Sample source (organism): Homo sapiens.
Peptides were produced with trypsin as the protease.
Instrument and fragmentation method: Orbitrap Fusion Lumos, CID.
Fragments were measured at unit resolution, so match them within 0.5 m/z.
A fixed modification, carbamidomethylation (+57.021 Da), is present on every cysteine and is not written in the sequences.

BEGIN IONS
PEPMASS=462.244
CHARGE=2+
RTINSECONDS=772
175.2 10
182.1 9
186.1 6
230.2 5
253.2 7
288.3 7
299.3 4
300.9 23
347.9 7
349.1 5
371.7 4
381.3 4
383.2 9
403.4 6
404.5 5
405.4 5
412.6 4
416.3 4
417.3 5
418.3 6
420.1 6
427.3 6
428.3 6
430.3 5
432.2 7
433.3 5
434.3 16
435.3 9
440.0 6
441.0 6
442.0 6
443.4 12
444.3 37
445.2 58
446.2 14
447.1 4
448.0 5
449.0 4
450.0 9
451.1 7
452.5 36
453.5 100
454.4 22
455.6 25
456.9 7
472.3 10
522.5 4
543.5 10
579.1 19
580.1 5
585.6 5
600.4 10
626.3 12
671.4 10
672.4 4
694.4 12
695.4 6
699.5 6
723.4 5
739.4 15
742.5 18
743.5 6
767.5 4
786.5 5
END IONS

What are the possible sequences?
TKLEAQAY
Posterior probability: 0.95
Lower-ranked matches: none

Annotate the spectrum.
y1 182.1 | y2 253.2 | y3 381.3 | y4 452.5 | y6 694.4 | b2 230.2 | b4 472.3 | b5 543.5 | b6 671.4 | b7 742.5 | y4-H2O 434.3 | a4 444.3 | precursor-H2O++ 453.5 | b6 isotope 672.4 | y6 isotope 695.4 | b7 isotope 743.5